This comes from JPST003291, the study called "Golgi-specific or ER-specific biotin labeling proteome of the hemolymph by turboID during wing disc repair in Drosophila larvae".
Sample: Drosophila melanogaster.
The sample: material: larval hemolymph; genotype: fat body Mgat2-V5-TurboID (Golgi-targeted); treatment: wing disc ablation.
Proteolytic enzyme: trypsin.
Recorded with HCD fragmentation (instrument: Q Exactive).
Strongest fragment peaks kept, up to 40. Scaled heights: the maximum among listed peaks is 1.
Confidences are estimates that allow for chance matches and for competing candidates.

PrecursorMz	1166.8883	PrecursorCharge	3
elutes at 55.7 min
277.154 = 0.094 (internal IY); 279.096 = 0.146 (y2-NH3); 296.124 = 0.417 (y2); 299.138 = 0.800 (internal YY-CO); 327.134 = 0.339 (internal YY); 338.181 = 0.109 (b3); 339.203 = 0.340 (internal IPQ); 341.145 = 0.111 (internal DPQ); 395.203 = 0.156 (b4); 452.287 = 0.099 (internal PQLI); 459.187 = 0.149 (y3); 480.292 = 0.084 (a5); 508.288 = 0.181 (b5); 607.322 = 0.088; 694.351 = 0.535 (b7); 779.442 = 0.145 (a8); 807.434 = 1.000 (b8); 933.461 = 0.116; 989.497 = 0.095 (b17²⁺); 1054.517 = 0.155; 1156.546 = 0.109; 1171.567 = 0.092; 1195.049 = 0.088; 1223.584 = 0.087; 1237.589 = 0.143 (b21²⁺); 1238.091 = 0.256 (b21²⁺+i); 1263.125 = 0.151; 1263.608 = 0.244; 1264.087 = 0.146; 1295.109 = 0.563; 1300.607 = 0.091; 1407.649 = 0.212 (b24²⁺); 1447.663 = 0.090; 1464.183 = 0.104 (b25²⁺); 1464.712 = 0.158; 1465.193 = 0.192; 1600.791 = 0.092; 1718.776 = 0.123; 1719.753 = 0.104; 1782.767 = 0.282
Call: LSHGLGEIPQFSWFHQIEM(ox)GYDPQLIYYN
How sure: high, 85%
Modified residues: oxidation on M19
Error: +1.1 ppm
Bonds covered: 11 of 28
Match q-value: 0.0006
Measured neutral mass: 3497.643 Da